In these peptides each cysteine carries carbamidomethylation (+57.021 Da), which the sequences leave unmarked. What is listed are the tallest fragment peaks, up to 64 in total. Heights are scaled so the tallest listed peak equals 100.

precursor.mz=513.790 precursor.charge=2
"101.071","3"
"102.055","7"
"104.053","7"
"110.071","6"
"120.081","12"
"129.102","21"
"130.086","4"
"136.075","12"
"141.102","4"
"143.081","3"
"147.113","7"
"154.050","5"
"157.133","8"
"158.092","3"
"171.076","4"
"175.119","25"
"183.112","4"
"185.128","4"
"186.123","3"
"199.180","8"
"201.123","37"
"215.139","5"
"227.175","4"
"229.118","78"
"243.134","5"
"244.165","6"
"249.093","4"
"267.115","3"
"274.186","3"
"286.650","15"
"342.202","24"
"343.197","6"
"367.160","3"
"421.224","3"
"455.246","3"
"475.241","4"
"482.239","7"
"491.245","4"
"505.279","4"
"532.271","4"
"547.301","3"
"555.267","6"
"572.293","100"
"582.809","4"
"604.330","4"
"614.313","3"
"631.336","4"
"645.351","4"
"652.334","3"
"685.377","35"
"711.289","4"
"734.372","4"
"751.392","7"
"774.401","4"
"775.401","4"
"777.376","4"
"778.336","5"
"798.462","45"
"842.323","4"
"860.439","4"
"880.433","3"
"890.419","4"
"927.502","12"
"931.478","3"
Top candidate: VEILPYHR (secure)
Modified residues: none | Monoisotopic mass: 1025.5658 Da | Explained intensity: 68% | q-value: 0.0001 | Observed mass: 1025.565 Da | Residues whose order the peaks leave open: Y6-H7
Fragment matches: imm E 102.055, imm H 110.071, imm Y 136.075, y1-NH3 158.092, y1 175.119, internal IL-CO 199.180, a2 201.123, internal EI-CO 215.139, internal IL 227.175, b2 229.118, internal EI 243.134, y4 2+ 286.650, b3 342.202, y7-H2O 2+ 455.246, y3 475.241, precursor-NH3 2+ 505.279, y4-NH3 555.267, y4 572.293, y5 685.377, y6 798.462, y7 927.502

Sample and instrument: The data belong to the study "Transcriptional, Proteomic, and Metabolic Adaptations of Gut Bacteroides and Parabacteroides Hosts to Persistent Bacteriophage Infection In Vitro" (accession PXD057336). The digesting enzyme was trypsin. Tandem mass spectra were obtained on Orbitrap Exploris 480 by means of HCD fragmentation.